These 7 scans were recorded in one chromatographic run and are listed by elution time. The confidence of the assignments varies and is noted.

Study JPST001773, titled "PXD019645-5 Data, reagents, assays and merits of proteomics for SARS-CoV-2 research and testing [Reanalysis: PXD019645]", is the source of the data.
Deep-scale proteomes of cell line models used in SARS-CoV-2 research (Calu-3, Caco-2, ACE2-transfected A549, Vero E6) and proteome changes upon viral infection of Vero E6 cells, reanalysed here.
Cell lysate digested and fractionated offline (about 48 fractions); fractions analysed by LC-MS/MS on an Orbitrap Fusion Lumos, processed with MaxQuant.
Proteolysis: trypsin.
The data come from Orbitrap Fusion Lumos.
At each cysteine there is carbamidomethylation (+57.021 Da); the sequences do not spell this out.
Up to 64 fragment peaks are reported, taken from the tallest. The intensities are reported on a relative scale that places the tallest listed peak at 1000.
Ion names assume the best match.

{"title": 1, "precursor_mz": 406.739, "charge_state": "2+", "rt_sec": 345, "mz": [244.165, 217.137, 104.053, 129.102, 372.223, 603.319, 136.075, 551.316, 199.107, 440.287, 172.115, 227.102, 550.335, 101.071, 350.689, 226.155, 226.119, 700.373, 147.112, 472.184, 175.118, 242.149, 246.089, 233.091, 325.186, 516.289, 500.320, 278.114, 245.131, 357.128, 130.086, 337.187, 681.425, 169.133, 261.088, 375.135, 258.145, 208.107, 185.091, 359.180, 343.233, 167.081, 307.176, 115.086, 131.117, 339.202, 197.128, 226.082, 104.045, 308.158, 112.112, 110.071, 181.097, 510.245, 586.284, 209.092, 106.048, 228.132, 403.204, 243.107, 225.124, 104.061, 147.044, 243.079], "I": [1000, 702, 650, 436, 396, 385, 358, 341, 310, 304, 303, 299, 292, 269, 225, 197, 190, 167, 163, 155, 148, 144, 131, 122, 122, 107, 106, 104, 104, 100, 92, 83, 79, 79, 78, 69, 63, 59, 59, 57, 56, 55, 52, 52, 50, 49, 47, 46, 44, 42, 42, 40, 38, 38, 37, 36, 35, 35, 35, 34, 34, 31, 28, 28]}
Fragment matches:
- 147.11: y1 +K
- 244.17: y2 +P
- 343.23: y3 +V
- 440.29: y4 +P
- 681.43: y6 +LQ
- 245.13: b2 +ML
- 129.10: y1-H2O
- 130.09: y1-NH3
- 226.16: y2-H2O
- 551.32: y5-NH3
- 217.14: a2
- 325.19: internal QPV
- 339.20: internal LQP
- 101.07: imm(Q)
- 104.05: imm(M)
Plausible peptides: {"MLQPVPK": "95%"}
PTMs: none
Monoisotopic mass: 811.4626 Da
Share of listed intensity explained: 45%
Bonds covered: 6 of 6
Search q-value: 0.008

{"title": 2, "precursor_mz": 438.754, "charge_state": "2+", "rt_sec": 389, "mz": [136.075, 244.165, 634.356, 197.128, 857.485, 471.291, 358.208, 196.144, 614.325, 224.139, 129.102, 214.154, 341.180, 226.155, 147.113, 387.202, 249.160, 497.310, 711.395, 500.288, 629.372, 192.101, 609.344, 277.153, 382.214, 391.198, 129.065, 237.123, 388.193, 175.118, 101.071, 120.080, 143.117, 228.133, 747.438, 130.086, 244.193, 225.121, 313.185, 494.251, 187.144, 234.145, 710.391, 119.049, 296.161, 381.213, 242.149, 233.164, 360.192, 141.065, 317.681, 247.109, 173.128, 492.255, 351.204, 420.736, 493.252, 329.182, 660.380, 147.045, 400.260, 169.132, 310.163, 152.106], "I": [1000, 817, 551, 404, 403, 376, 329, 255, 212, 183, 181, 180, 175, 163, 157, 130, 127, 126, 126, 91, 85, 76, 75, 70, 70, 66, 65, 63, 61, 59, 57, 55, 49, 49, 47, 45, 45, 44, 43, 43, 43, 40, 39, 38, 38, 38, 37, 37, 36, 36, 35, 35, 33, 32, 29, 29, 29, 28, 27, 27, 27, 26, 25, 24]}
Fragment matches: none made
Plausible peptides: unidentified

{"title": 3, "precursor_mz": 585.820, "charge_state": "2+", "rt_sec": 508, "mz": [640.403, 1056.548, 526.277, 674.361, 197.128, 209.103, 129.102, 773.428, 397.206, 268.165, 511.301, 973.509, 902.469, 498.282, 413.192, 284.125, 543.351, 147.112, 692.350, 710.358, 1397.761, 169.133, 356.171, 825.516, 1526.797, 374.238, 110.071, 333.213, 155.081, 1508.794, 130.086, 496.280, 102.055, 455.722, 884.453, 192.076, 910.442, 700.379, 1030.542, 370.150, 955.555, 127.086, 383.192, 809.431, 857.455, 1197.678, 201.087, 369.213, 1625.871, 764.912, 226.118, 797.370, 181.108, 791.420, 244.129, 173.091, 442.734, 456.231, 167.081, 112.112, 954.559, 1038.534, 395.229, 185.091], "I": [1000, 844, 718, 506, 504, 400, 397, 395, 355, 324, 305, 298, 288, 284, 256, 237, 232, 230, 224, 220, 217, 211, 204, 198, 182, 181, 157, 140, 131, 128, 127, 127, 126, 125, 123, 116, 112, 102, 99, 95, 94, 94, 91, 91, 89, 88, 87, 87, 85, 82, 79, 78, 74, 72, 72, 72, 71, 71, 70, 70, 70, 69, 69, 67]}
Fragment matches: none made
Plausible peptides: unassigned

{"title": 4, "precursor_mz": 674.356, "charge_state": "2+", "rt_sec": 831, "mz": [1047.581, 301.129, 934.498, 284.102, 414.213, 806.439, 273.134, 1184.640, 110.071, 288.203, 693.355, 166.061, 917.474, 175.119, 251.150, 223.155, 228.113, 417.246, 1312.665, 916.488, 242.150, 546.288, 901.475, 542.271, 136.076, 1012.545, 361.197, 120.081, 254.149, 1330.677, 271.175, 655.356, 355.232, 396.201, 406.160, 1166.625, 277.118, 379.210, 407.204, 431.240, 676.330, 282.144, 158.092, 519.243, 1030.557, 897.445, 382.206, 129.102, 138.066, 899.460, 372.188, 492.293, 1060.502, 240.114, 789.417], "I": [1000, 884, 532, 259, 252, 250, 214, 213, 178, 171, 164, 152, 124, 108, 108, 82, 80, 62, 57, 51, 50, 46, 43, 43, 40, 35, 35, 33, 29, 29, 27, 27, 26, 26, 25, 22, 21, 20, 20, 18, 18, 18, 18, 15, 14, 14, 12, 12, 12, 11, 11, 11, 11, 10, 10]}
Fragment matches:
- 175.12: y1 +R
- 288.20: y2 +I
- 417.25: y3 +E
- 546.29: y4 +E
- 806.44: y6 +FI
- 934.50: y7 +Q
- 414.21: b3 +WQV
- 542.27: b4 +Q
- 1060.50: b8
- 158.09: y1-NH3
- 271.18: y2-NH3
- 789.42: y6-NH3
- 916.49: y7-H2O
- 917.47: y7-NH3
- 396.20: b3-H2O
- 519.24: internal FIEE
- 120.08: imm(F)
Plausible peptides: {"WQVQFIEEIR": "75%", "none of these": "25%"}

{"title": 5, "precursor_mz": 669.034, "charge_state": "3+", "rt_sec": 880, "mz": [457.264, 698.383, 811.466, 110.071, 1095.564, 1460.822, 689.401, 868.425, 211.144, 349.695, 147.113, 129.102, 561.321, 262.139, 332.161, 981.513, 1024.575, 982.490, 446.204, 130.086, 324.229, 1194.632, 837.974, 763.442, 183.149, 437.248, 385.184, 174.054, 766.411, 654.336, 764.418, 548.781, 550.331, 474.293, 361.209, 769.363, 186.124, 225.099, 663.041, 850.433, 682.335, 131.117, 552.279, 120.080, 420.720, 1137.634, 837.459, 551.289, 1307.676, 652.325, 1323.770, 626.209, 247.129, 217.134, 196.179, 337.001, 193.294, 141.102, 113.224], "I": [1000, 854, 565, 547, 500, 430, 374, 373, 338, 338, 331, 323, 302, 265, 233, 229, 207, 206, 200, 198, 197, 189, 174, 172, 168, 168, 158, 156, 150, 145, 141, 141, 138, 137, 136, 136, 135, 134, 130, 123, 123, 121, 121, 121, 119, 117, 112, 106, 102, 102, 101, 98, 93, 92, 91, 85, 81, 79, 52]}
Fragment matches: none made
Plausible peptides: no peptide assigned

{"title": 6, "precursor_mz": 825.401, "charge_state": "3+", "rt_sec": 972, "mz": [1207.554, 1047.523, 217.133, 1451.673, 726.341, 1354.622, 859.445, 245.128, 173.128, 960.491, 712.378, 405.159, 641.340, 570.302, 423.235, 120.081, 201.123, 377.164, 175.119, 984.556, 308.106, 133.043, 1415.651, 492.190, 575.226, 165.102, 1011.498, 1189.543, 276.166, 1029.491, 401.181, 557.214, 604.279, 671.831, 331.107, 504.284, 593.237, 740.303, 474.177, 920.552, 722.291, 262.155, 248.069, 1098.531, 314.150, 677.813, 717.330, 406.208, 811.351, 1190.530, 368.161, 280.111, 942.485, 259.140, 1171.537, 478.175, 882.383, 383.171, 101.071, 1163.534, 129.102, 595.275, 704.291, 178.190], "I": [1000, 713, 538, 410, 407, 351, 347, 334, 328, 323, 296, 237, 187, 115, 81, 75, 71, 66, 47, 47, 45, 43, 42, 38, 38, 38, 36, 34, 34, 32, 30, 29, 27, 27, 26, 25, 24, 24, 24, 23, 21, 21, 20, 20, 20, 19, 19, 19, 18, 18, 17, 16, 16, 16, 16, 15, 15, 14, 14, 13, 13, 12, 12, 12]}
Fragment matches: none made
Plausible peptides: none found

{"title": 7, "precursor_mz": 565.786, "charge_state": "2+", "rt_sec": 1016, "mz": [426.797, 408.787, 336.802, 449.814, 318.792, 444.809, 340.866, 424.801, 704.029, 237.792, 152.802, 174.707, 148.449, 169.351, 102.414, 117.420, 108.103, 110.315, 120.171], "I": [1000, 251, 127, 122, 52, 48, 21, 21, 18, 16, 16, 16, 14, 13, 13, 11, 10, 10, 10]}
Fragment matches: none made
Plausible peptides: unassigned